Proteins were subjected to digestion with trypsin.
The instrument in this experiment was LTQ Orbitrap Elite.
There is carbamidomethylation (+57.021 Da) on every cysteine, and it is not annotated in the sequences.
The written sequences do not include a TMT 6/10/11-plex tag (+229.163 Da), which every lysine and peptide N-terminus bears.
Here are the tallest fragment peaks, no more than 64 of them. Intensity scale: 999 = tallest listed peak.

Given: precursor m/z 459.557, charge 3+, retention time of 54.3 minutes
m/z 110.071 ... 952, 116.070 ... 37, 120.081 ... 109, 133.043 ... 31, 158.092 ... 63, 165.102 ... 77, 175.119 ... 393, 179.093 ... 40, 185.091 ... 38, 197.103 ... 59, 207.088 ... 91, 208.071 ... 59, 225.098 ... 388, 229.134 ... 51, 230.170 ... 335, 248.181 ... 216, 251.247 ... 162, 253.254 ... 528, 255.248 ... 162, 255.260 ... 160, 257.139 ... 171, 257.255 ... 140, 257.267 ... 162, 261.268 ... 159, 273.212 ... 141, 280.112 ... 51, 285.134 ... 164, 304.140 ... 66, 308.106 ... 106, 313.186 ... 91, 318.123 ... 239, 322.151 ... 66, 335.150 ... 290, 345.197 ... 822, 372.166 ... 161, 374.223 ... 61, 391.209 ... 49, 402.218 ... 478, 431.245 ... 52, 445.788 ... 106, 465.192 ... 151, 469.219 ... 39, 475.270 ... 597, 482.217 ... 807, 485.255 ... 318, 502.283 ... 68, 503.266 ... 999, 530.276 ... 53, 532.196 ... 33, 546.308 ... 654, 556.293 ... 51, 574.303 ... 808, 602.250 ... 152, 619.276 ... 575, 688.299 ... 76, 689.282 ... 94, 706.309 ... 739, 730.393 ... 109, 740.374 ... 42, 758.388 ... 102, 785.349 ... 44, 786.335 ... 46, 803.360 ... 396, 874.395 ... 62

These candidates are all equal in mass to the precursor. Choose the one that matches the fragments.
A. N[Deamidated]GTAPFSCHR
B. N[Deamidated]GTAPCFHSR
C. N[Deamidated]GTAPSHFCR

Pick C, N[Deamidated]GTAPSHFCR.

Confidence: very high, 99%
Identified fragments: 110.071 is immonium H | 120.081 is immonium F | 133.043 is immonium C(cam) | 158.092 is y1-NH3 | 175.119 is y1 | 185.091 is internal PS | 197.103 is internal SH-CO | 207.088 is internal SH-H2O | 225.098 is internal SH | 230.170 is tag ion | 257.139 is internal HF-CO | 280.112 is internal FC-CO | 285.134 is internal HF | 304.140 is internal PSH-H2O | 308.106 is internal FC | 318.123 is y2-NH3 | 322.151 is internal PSH | 335.150 is y2 | 345.197 is b1 | 372.166 is internal SHF | 374.223 is a2 | 402.218 is b2 | 465.192 is y3-NH3 | 469.219 is internal PSHF | 475.270 is a3 | 482.217 is y3 | 485.255 is b3-H2O | 503.266 is b3 | 532.196 is internal SHFC | 546.308 is a4 | 556.293 is b4-H2O | 574.303 is b4 | 602.250 is y4-NH3 | 619.276 is y4 | 688.299 is y5-H2O | 689.282 is y5-NH3 | 706.309 is y5 | 730.393 is a6 | 740.374 is b6-H2O | 758.388 is b6 | 785.349 is y6-H2O | 786.335 is y6-NH3 | 803.360 is y6 | 874.395 is y7